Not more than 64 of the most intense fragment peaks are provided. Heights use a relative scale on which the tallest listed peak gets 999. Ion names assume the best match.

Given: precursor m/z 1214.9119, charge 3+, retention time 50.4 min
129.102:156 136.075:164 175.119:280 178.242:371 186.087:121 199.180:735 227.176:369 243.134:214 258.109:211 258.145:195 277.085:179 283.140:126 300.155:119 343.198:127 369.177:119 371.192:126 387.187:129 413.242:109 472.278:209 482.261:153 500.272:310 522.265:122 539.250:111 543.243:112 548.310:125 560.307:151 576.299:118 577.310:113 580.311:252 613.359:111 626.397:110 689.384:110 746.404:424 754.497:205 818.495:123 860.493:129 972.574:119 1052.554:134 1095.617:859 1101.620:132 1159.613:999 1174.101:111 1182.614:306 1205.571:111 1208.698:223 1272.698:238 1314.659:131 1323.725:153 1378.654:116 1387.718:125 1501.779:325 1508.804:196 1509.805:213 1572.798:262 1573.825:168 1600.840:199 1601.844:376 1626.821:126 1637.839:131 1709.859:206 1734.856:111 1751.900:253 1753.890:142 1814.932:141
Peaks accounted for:
* 136.08 = Imm-Y
* 175.12 = y1
* 199.18 = a2
* 227.18 = b2
* 258.11 = EGA internal
* 300.16 = IEG internal
* 371.19 = IEGA internal
* 413.24 = b4
* 548.31 = y10-CH4SO^2
* 577.31 = y5
* 580.31 = y10^2
* 626.40 = y6-CH4SO
* 754.50 = y7-CH4SO
* 818.50 = y7
* 1095.62 = y10-CH4SO
* 1159.61 = y10
* 1208.70 = y11-CH4SO
* 1272.70 = y11
* 1323.73 = y12-CH4SO
* 1387.72 = y12
* 1508.80 = y14-CH4SO
* 1509.81 = y14-CH4SO M+1
* 1572.80 = y14
* 1637.84 = y15-CH4SO
* 1814.93 = y16
Best match: LIEGAANYDDDVM(ox)ELYLEGQDIPEDKLM(ox)AAIR
Reliability: highly likely, 90%
Mods: oxidation on M13 and oxidation on M28
Chemical formula: C157H248N38O57S2
Mass error: +0.6 ppm
Matched intensity: 49%
Backbone bonds with an ion: 10 of 31
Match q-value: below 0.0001
From protein: Elongation factor G (fusA, A0A0S3UJJ2)
Observed mass: 3641.714 Da

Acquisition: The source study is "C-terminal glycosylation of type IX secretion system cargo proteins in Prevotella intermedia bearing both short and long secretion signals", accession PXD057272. In terms of species, the sample is from Prevotella intermedia ATCC 25611 = DSM 20706. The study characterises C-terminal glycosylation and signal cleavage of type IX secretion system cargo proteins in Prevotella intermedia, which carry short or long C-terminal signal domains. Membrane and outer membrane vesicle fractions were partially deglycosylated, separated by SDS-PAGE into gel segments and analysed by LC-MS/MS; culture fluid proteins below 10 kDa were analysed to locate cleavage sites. Experimental condition: strain: ATCC 25611; medium: brain-heart infusion and tryptic soy broth with hemin, vitamin K and cysteine; time: 24 h growth. Digested with trypsin. Spectra were acquired on Orbitrap Fusion Lumos.